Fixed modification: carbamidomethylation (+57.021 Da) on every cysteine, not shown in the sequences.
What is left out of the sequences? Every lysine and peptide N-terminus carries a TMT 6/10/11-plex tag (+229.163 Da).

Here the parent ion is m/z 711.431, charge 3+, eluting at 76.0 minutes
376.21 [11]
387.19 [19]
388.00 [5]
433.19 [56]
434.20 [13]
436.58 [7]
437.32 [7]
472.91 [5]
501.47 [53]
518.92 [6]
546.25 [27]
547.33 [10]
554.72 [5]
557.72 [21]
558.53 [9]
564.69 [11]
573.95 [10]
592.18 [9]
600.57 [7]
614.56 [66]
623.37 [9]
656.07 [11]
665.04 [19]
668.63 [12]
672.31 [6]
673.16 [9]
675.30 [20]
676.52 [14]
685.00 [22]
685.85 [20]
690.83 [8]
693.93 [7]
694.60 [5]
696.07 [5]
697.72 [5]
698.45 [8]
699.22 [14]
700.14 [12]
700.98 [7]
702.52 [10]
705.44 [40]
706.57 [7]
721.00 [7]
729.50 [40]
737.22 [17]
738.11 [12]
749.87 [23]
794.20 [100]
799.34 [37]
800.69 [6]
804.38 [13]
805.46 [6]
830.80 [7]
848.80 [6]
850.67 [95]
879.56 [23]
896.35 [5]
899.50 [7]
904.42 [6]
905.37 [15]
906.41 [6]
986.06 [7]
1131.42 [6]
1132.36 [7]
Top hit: KADIDLLTEEIGK
Match probability: 99%
Modifications: only the fixed ones
Monoisotopic mass: 2131.2709 Da
Matched intensity: 56%
Cleavages seen: 8 of 12
Source protein: Sorting nexin-7 (Snx7, Q9CY18)
Residues: 306-318
Observed mass: 2131.271 Da
Interpreted peaks: 376.21: y1; 433.19: y2; 546.25: y3; 675.30: y4; 804.38: y5; 905.37: y6; 387.19: b3(2+); 501.47: b5(2+); 614.56: b7(2+); 665.04: b8(2+); 729.50: b9(2+); 794.20: b10(2+); 850.67: b11(2+); 705.44: parent-H2O(3+); 434.20: y2+i; 547.33: y3+i; 805.46: y5+i; 906.41: y6+i

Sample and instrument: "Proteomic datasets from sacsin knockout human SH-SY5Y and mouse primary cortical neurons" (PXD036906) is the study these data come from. The sample comes from Mus musculus. The digesting enzyme was trypsin. The fragmentation method was CID. The fragment scans are low resolution (about ±0.5 m/z).